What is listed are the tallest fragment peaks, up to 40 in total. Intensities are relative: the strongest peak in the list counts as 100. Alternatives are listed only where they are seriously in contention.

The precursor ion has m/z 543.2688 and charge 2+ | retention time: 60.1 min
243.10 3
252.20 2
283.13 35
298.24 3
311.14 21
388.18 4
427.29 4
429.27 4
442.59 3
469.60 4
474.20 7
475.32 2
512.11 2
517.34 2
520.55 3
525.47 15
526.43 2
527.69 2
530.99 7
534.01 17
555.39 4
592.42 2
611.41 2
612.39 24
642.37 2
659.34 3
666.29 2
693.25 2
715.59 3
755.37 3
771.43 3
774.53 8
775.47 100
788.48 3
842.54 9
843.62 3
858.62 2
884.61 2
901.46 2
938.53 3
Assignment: FYYGQEIR[Label:13C(6)15N(4)] [confident]
Modifications: a heavy SILAC label on R8
Elemental formula: C45[13C]6H70N8[15N]4O14
Theoretical neutral mass: 1084.5217 Da
Error: +1.2 ppm
Matched intensity: 68%
Observed mass: 1084.523 Da
Order taken from the database: none
Assigned peaks: a2 at 283.13 | y2 at 298.24 | b2 at 311.14 | y6²⁺ at 388.18 | y3 at 427.29 | b3 at 474.20 | b3 isotope at 475.32 | y4 at 555.39 | y5 at 612.39 | b5-NH3 at 642.37 | b5 at 659.34 | b6-NH3 at 771.43 | y6 at 775.47 | b6 at 788.48 | b7 at 901.46 | y7 at 938.53

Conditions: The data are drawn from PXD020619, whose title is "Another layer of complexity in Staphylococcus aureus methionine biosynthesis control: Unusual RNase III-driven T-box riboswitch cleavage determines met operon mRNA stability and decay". Sampled organism(s): Staphylococcus aureus subsp. aureus str. Newman. Proteolysis: trypsin. Fragment ions were generated by CID. Fragment m/z values are accurate only to about 0.5.